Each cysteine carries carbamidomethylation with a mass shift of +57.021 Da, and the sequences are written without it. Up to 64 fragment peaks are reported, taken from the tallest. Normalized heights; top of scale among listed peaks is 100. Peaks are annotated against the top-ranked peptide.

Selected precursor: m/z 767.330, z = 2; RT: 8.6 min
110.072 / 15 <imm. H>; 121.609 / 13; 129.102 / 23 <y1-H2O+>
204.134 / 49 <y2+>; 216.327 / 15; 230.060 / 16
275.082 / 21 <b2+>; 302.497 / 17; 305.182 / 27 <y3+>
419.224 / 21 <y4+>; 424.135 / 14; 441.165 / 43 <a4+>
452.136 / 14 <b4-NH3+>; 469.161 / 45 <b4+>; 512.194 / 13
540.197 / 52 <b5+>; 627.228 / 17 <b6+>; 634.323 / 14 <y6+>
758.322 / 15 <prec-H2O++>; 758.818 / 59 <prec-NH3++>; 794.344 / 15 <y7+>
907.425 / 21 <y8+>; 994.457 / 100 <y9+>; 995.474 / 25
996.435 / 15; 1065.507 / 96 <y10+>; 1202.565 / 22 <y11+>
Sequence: CNGHASLCNTNTGK
Assignment confidence: firm
Also possible: none
Modified residues: only the fixed ones
Elemental formula: C58H96N22O23S2
Calculated mass: 1532.6460 Da
Explained intensity: 84%
Cleavages seen: 10 of 13
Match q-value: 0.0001
Source protein: Attractin (ATRN, O75882)
Order not fixed by the main ion series: C1-N2, N9-T10, G13-K14

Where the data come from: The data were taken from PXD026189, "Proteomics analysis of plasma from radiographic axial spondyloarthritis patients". The biological material was derived from Homo sapiens. Conditions of this sample: material: depleted plasma; treatment: adalimumab; clinical group: axial spondyloarthritis, responder. Protease for the digest: trypsin. Acquired on Q Exactive HF.